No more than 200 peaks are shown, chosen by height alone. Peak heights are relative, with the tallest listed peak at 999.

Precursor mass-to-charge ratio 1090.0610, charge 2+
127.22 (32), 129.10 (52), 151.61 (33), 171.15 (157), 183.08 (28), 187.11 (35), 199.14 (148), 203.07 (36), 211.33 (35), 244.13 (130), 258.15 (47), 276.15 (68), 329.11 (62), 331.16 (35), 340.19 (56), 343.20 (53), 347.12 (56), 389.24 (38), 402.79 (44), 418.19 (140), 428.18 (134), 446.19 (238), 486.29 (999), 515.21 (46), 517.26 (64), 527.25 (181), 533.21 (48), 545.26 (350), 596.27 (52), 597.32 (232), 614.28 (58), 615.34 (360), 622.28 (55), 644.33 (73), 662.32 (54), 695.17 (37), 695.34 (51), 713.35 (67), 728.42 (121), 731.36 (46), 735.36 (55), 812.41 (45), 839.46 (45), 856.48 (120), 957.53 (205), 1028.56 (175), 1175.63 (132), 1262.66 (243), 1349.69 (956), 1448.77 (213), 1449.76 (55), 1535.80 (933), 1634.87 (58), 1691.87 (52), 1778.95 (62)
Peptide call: VVSDSGVSVSSFATQIEPLEK, high
Mass error: +0.9 ppm
Explained intensity: 84%
Bond coverage: 17 of 20
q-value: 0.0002
Protein: Carboxylic ester hydrolase (LOC113492797, A0A7E5VDC0)
Neutral mass: 2178.107 Da
Residues the ladder does not order: S3-D4, E20-K21
Peaks accounted for:
- y1-H2O, 129.10
- a2, 171.15
- internal VS, 187.11
- b2, 199.14
- internal SD, 203.07
- internal SGV, 244.13
- y2-H2O, 258.15
- y2, 276.15
- internal SGVS, 331.16
- internal IEP, 340.19
- internal TQI, 343.20
- internal SDSG, 347.12
- y3, 389.24
- y4, 486.29
- a6, 517.26
- b6-H2O, 527.25
- b6, 545.26
- y5-H2O, 597.32
- y5, 615.34
- b7, 644.33
- b8-H2O, 713.35
- y6, 728.42
- b8, 731.36
- b9-H2O, 812.41
- y7-NH3, 839.46
- y7, 856.48
- y8, 957.53
- y9, 1028.56
- y10, 1175.63
- y11, 1262.66
- y12, 1349.69
- y13, 1448.77
- y14, 1535.80
- y15, 1634.87
- y16, 1691.87
- y17, 1778.95

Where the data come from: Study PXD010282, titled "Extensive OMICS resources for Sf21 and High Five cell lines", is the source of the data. Organisms in this study: Spodoptera frugiperda and Trichoplusia ni. Sample details: strain: High Five; material: cells; extract: tryptic peptides, high pH reversed-phase prefractionated; method: MaxQuant Andromeda peak list, HCD FTMS. Digest: trypsin. Fragment m/z values are singly charged equivalents where a charge could be assigned, and as recorded otherwise.